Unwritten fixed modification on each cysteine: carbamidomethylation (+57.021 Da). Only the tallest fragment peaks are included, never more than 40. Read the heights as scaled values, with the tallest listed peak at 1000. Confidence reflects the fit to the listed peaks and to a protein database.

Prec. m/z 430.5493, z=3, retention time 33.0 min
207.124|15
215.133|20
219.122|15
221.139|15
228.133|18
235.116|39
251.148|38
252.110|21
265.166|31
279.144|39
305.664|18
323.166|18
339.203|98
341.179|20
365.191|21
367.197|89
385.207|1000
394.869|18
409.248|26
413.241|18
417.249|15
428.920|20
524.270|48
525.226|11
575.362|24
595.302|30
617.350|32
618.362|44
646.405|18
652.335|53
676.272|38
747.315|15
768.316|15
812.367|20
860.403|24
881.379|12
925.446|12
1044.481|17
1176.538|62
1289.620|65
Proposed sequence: LNHLCGADYVK (0.90)
Mods: only the fixed ones
Theoretical neutral mass: 1288.6234 Da
Bond coverage: 8 of 10
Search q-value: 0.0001
Protein match: Phosphoacetylglucosamine mutase (pgm3, A0A060VPT7)
Protein positions: 246-256
Taxon: Oncorhynchus mykiss
Measured neutral mass: 1288.626 Da
Matched peaks: 1289.620 (precursor); 1176.538 (y10); 652.335 (y6); 524.270 (y4); 595.302 (y5); 409.248 (y3); 365.191 (b3); 812.367 (y7); 228.133 (b2); 1044.481 (y9-H2O); 881.379 (b8); 925.446 (y8)

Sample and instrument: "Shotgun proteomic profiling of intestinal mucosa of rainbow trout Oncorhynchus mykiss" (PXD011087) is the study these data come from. Sample origin: Oncorhynchus mykiss. Conditions of this sample: material: posterior intestinal mucosa; treatment: mock exposure (sterile tryptic soya broth); time: 3 days post exposure; extract: FASP tryptic digest. Proteolysis: trypsin. Instrument | TripleTOF 5600.